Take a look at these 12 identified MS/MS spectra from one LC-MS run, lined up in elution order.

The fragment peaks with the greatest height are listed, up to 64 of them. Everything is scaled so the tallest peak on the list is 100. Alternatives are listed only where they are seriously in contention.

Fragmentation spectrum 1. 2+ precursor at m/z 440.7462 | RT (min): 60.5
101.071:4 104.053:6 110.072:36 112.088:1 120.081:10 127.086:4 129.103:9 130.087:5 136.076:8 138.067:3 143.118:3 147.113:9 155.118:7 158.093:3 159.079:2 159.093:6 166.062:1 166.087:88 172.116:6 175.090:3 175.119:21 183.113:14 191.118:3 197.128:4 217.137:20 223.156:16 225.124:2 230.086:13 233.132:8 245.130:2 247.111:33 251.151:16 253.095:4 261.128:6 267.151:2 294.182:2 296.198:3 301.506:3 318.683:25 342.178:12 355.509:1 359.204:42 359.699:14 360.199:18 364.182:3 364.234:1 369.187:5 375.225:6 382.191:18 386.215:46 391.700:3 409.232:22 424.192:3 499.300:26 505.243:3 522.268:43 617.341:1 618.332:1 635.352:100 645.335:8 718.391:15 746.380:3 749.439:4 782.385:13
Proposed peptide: MLHIPNR, 0.98
Formula: C38H65N13O9S | Protein match: Large ribosomal subunit protein bL17m (MRPL17, F1NHT8) | Measured neutral mass: 879.478 Da
Matched peaks: 386.22: y3, 110.07: imm(H), 499.30: y4, 318.68: y5(2+), 175.12: y1, 217.14: a2, 382.19: b3, 104.05: imm(M), 375.23: y6(2+), 369.19: y3-NH3, 749.44: y6, 364.18: b3-H2O, 158.09: y1-NH3, 245.13: b2, 112.09: imm(R-NH3), 364.23: internal-LHI

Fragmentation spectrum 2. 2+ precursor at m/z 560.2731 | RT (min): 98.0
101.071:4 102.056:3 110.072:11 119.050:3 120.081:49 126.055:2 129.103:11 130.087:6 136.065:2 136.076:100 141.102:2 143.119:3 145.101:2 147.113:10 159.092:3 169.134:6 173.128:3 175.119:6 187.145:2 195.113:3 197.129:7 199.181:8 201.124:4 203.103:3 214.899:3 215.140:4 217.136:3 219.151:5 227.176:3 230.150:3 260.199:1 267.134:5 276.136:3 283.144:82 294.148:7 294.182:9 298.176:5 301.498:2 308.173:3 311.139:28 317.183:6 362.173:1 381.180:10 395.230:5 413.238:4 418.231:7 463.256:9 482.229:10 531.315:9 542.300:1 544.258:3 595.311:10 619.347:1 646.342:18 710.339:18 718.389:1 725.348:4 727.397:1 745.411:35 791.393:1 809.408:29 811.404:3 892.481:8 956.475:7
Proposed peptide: YFVDLTSM[Oxidation]K, 0.99
Formula: C51H78N10O16S | Protein match: Zinc finger protein 593 (ZNF593, Q5ZIT0) | Measured neutral mass: 1118.532 Da
Matched peaks: 136.08: imm(Y), 283.14: a2, 120.08: imm(F), 745.41: y7-CH4SO, 809.41: y7, 311.14: b2, 710.34: y6, 646.34: y6-CH4SO, 129.10: y1-H2O, 595.31: y5, 147.11: y1, 381.18: y3, 482.23: y4, 531.32: y5-CH4SO, 892.48: y8-CH4SO, 197.13: internal-LT-H2O, 294.15: y2, 956.48: y8, 418.23: y4-CH4SO, 130.09: y1-NH3, 317.18: y3-CH4SO, 215.14: internal-LT, 230.15: y2-CH4SO, 276.14: y2-H2O, 187.15: internal-LT-CO, 791.39: y7-H2O, 362.17: internal-FVD

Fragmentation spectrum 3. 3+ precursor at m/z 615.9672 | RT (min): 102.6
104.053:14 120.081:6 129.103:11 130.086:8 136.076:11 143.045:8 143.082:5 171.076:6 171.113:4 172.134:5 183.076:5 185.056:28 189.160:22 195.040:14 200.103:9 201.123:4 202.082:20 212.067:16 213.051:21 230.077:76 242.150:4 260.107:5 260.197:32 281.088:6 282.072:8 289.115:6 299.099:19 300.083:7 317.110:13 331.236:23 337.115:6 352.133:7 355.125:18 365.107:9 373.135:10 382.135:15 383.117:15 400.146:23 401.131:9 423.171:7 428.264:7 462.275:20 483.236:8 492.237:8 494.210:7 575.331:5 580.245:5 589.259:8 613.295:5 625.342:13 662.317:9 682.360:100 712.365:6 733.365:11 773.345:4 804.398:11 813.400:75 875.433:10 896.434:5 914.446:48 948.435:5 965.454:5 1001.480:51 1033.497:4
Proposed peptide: AQEAAAAVMQAAANSAQSR, 0.90
Formula: C73H124N26O28S | Measured neutral mass: 1844.880 Da
Matched peaks: 104.05: imm(M), 804.40: y8, 733.37: y7, 875.43: y9, 662.32: y6, 200.10: b2, 712.37: b8, 613.30: b7, 183.08: b2-NH3

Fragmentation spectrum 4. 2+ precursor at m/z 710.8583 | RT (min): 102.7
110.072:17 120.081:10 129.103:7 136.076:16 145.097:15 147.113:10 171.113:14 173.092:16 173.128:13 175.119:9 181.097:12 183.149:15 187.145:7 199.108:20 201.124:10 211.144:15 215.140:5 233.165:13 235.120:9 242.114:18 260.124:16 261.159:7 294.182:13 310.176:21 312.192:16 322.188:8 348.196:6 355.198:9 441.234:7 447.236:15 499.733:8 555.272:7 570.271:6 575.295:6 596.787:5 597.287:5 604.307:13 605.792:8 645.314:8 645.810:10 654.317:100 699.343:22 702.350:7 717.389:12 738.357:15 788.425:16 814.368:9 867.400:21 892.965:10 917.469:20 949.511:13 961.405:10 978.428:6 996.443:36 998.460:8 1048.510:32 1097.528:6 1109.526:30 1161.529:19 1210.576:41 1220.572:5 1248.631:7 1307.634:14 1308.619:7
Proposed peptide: TASIMEALNQQSK, 0.99
Formula: C58H101N17O22S | Protein match: ArfGAP with SH3 domain, ankyrin repeat and PH domain 2 (ASAP2, A0A8V0X8U3) | Measured neutral mass: 1419.702 Da
Matched peaks: 1048.51: y9, 917.47: y8, 242.11: b3-H2O, 788.43: y7, 173.09: b2, 260.12: b3, 145.10: a2, 604.31: y5, 717.39: y6, 147.11: y1, 355.20: b4-H2O, 1248.63: y11, 702.35: parent-NH3(2+), 129.10: y1-H2O
Another precursor seems to contribute: LFSLM[Oxidation]DPNSPER (2+), giving 175.12: y1, 261.16: b2, 699.34: y6, 814.37: y7, 961.41: y8, 1161.53: y10

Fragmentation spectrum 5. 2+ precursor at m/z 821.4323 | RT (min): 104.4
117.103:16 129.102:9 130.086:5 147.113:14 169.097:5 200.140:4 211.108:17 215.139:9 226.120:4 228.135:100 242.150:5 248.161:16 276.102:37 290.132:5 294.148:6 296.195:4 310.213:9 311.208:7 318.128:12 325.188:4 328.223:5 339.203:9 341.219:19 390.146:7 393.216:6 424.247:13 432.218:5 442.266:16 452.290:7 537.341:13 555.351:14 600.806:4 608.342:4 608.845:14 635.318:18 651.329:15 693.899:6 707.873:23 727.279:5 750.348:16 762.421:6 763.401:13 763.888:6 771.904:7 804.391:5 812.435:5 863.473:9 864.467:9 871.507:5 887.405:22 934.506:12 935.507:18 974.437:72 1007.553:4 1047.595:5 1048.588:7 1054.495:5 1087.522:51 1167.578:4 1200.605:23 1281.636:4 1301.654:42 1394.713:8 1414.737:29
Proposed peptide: VQITLISHDC[Carbamidomethyl]GGLTK, 0.99
Formula: C70H120N20O23S | Protein match: Pterin-4-alpha-carbinolamine dehydratase 2 (PCBD2, Q9DG45) | Measured neutral mass: 1640.850 Da
Matched peaks: 228.14: b2, 974.44: y9, 1087.52: y10, 1301.65: y12, 1414.74: y13, 707.87: y13(2+), 1200.61: y11, 887.41: y8, 341.22: b3, 635.32: y6, 211.11: b2-NH3, 442.27: b4, 750.35: y7, 248.16: y2, 651.33: y12(2+), 555.35: b5, 147.11: y1, 537.34: b5-H2O, 215.14: internal-IT, 129.10: y1-H2O, 310.21: internal-ITL-H2O, 1394.71: b13, 771.90: y14(2+), 812.44: parent-H2O(2+), 242.15: internal-QI, 130.09: y1-NH3, 328.22: internal-ITL, 1281.64: b12, 1007.55: b9, 1167.58: b10, 200.14: a2, 600.81: y11(2+)

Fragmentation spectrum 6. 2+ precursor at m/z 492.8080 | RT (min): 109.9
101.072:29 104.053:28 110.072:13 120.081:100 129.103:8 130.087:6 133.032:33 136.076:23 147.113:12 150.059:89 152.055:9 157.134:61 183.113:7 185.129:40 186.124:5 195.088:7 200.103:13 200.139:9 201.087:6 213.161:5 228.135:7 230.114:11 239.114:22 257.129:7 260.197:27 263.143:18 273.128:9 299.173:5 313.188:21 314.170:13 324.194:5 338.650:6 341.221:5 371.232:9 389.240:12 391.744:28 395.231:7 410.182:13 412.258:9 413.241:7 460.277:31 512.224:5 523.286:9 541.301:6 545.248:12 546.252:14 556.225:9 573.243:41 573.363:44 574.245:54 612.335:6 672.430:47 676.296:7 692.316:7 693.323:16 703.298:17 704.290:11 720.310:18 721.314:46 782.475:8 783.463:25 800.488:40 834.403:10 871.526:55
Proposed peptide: LANLLAELK, 0.99
Formula: C45H81N11O13 | Protein match: Pleckstrin homology-like domain family B member 1 (phldb2b, A0A8M9PXY1) | Measured neutral mass: 983.601 Da
Matched peaks: 157.13: a2, 871.53: y8, 573.36: y5, 185.13: b2, 800.49: y7, 460.28: y4, 391.74: y7-H2O(2+), 260.20: y2, 783.46: y7-NH3, 314.17: internal-LAE, 389.24: y3, 147.11: y1, 371.23: y3-H2O, 412.26: b4, 129.10: y1-H2O, 782.48: y7-H2O, 395.23: b4-NH3, 130.09: y1-NH3, 341.22: internal-NLL, 299.17: b3

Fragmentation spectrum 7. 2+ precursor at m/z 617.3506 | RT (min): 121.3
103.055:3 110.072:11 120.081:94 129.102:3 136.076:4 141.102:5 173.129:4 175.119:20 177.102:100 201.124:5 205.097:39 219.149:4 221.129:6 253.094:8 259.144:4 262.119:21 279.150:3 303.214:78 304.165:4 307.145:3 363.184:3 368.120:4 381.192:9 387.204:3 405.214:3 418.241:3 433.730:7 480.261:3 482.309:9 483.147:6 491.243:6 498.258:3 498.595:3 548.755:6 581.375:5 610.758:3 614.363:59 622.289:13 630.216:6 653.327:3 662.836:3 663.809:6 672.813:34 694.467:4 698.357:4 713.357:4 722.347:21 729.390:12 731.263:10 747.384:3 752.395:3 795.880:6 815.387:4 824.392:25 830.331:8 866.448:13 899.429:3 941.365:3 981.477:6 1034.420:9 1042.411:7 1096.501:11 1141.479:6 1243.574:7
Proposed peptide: DSLSHLVPPLR, 0.90
Formula: C55H92N16O16 | Protein match: Integrator complex subunit 4 (INTS4, A0A8V0XEA1) | Measured neutral mass: 1232.687 Da
Matched peaks: 175.12: y1, 110.07: imm(H), 482.31: y4, 581.38: y5, 694.47: y6, 653.33: b6, 752.40: b7

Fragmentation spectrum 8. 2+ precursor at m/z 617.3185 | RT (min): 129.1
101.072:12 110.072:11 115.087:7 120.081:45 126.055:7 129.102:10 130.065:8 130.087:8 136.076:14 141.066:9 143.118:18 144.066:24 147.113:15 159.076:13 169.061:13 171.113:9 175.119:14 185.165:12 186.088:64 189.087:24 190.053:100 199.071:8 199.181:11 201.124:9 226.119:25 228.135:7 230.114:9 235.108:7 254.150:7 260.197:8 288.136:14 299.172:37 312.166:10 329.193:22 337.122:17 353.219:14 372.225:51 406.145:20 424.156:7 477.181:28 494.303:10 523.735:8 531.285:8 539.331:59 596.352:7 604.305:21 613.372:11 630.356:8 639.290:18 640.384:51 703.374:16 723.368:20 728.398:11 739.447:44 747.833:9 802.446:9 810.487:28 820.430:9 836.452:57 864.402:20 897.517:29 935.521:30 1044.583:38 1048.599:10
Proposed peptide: [Acetyl]-M[Oxidation]FSAVTPLPGR, 0.99
Formula: C55H88N14O16S | Protein match: DNA polymerase delta subunit 2 (POLD2, A0A8V0Z2P7) | Measured neutral mass: 1232.622 Da
Matched peaks: 190.05: b1, 539.33: y5, 640.38: y6, 120.08: imm(F), 739.45: y7, 1044.58: y10, 897.52: y9, 810.49: y8, 477.18: b4-H2O, 329.19: y3, 406.15: b3-H2O, 143.12: internal-AV-CO, 337.12: b2, 175.12: y1, 159.08: internal-SA, 312.17: y3-NH3, 171.11: internal-AV, 201.12: internal-VT, 141.07: internal-SA-H2O, 235.11: internal-FS, 424.16: b3
Another precursor seems to contribute: ANLVINDSFIK (2+), giving 147.11: y1, 186.09: b2, 260.20: y2, 299.17: b3, 723.37: y6, 836.45: y7, 935.52: y8, 1048.60: y9

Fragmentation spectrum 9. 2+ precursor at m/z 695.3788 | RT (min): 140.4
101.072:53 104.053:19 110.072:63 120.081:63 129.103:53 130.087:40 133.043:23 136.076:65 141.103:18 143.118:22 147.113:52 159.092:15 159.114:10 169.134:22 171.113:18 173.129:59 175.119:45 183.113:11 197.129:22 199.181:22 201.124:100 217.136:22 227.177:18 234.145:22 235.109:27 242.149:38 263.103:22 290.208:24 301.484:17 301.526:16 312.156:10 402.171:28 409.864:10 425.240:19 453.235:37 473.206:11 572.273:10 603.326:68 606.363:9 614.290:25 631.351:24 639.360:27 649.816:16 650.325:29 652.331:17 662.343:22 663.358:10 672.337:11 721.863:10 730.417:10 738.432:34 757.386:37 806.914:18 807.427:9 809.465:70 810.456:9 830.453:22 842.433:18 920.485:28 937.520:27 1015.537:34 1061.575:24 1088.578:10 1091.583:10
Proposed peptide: [Gln->pyro-Glu]-QDILQAVNHLQK, 0.90
Formula: C61H100N18O19 | Protein match: Transmembrane protein 260 (TMEM260, A0A8V0YZN2) | Measured neutral mass: 1388.743 Da
Matched peaks: 809.47: y7, 110.07: imm(H), 101.07: imm(Q), 129.10: y1-H2O, 147.11: y1, 130.09: y1-NH3, 453.24: b4, 738.43: y6, 639.36: y5, 937.52: y8, 631.35: y11-NH3(2+), 425.24: a4, 652.33: b6, 312.16: a3

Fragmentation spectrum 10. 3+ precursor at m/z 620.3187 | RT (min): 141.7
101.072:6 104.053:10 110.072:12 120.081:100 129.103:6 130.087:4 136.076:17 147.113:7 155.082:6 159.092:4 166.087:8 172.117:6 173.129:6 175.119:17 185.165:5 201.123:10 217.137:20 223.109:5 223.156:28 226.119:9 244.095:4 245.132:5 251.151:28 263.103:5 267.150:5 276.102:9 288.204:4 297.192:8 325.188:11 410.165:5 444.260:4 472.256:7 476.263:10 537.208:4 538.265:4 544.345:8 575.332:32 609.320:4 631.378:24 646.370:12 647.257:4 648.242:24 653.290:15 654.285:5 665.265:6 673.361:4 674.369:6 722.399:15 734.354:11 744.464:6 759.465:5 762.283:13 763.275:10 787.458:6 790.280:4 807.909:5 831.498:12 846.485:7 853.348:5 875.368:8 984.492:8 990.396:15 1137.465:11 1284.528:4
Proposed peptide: MLPGPSAQDMSISGLQVK, 0.90
Formula: C79H135N21O26S2 | Protein match: Zinc finger protein Gfi-1b (GFI1B, O42409) | Measured neutral mass: 1857.934 Da
Matched peaks: 631.38: y6, 217.14: a2, 831.50: y8, 104.05: imm(M), 544.35: y5, 147.11: y1, 744.46: y7, 101.07: imm(Q), 129.10: y1-H2O, 245.13: b2, 807.91: y16(2+), 130.09: y1-NH3

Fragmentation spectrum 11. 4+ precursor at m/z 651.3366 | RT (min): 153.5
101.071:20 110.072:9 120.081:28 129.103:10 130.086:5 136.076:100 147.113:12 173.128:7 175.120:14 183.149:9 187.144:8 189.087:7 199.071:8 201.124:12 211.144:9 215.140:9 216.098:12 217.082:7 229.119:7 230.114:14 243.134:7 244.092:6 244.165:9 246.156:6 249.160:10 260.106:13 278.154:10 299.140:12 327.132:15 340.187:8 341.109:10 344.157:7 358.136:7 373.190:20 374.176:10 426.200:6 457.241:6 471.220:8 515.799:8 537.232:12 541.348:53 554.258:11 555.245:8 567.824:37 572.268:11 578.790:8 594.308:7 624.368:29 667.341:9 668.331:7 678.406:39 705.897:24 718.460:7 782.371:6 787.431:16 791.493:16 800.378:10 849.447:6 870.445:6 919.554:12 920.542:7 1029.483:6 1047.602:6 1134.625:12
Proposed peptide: QDNLTIDTQYYLSQQIHPVVAR, 0.99
Formula: C115H180N32O37 | Measured neutral mass: 2601.317 Da
Matched peaks: 136.08: imm(Y), 541.35: y5, 678.41: y6, 567.82: y10(2+), 624.37: y11(2+), 705.90: y12(2+), 101.07: a1, 787.43: y13(2+), 791.49: y7, 327.13: internal-YY, 175.12: y1, 230.11: internal-TQ, 1134.63: y10, 299.14: internal-YY-CO, 919.55: y8, 201.12: internal-LS, 216.10: a2, 554.26: b5-H2O, 572.27: b5, 800.38: b7, 341.11: b3-NH3, 215.14: internal-LT, 110.07: imm(H), 667.34: b6-H2O, 555.25: b5-NH3, 187.14: internal-LT-CO, 515.80: y9-NH3(2+), 471.22: b4, 199.07: internal-DT-H2O, 229.12: internal-ID, 344.16: internal-SQQ, 358.14: b3, 217.08: internal-DT, 189.09: internal-DT-CO, 173.13: internal-LS-CO, 668.33: b6-NH3, 244.09: b2, 1047.60: y9, 782.37: b7-H2O, 246.16: y2, 1029.48: b9, 457.24: internal-LSQQ

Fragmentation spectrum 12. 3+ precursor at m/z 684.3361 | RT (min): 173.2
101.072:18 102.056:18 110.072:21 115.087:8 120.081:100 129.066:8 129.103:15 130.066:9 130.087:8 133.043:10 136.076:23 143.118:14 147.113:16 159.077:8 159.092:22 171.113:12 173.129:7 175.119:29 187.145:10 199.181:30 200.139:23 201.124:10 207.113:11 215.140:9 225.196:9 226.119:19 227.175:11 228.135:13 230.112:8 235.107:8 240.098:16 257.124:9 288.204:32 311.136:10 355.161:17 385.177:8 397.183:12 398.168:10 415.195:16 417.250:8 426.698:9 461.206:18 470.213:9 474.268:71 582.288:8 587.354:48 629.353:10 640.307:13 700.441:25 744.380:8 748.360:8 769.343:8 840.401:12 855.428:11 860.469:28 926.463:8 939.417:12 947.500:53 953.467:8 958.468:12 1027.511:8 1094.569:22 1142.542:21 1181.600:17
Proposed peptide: QQASPQETSFSC[Carbamidomethyl]LLGELR, 0.99
Formula: C86H139N25O31S | Protein match: Cytosolic endo-beta-N-acetylglucosaminidase (ENGASE, P0C7A1) | Measured neutral mass: 2049.986 Da
Matched peaks: 120.08: imm(F), 474.27: y4, 947.50: y8, 587.35: y5, 288.20: y2, 199.18: internal-LL-CO, 175.12: y1, 860.47: y7, 700.44: y6, 1094.57: y9, 226.12: internal-PQ, 102.06: imm(E), 101.07: a1, 1181.60: y10, 355.16: internal-PQE, 415.20: b4, 240.10: b2-NH3, 143.12: internal-LG-CO, 640.31: b6, 397.18: b4-H2O, 171.11: internal-LG, 939.42: b9-H2O, 227.18: internal-LL, 207.11: internal-SF-CO, 311.14: b3-NH3, 133.04: imm(C(cam)), 398.17: b4-NH3, 257.12: b2, 235.11: internal-SF, 159.08: internal-AS, 769.34: b7, 417.25: y3

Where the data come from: Sample conditions: organism: Gallus gallus; fraction: high-pH fraction 7. The protease used was trypsin. The spectra come from Q Exactive, and fragmentation was by HCD.